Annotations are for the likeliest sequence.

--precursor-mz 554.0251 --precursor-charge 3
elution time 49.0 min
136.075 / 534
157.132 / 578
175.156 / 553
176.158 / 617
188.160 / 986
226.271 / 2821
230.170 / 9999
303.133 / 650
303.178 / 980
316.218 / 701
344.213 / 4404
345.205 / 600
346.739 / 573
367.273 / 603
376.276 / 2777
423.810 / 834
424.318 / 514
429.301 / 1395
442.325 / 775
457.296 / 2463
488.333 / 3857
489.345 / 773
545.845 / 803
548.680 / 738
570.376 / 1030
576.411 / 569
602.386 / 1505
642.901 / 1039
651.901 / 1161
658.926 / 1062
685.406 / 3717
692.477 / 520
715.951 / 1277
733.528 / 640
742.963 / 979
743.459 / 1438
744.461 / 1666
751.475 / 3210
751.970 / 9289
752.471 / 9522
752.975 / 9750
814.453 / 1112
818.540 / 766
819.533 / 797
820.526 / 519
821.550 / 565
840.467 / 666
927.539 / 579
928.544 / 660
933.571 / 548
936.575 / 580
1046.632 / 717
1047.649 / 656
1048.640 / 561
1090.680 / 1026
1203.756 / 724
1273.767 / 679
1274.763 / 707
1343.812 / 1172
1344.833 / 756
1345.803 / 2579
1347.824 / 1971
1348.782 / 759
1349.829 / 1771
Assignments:
230.170 tag ion
316.218 a1
344.213 b1
367.273 y2^2
376.276 y1
423.810 y3^2
429.301 a2
457.296 b2
488.333 y4^2
545.845 y5^2
570.376 b3
602.386 y6^2
642.901 b7^2
658.926 y7^2
685.406 b4
733.528 y2
814.453 b5
927.539 b6
928.544 b6+i
1090.680 y5
1203.756 y6
Shortlist: {"[+229.1629]-NILDELK[+229.1629]K[+229.1629]": "90%", "[+229.1629]-NILDEIK[+229.1629]K[+229.1629]": "5%"}
I/L variants: identical fragment masses.
Molecular formula: C67[13C]12H137N14[15N]3O20; Theoretical neutral mass: 1659.0539 Da; Mass error: -0.3 ppm; Share of listed intensity explained: 38%; Bonds covered: 7 of 7; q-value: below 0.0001; Measured neutral mass: 1659.053 Da

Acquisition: The sample was prepared from Homo sapiens. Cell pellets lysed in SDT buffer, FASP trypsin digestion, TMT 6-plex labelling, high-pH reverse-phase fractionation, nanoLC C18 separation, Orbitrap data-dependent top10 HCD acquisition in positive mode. Sample conditions: strain: SaOS-2; material: osteosarcoma cells; tmt mix: MST4 overexpression and empty vector control, three replicates each. Protease used: trypsin. Run on Orbitrap Fusion, fragmented with HCD.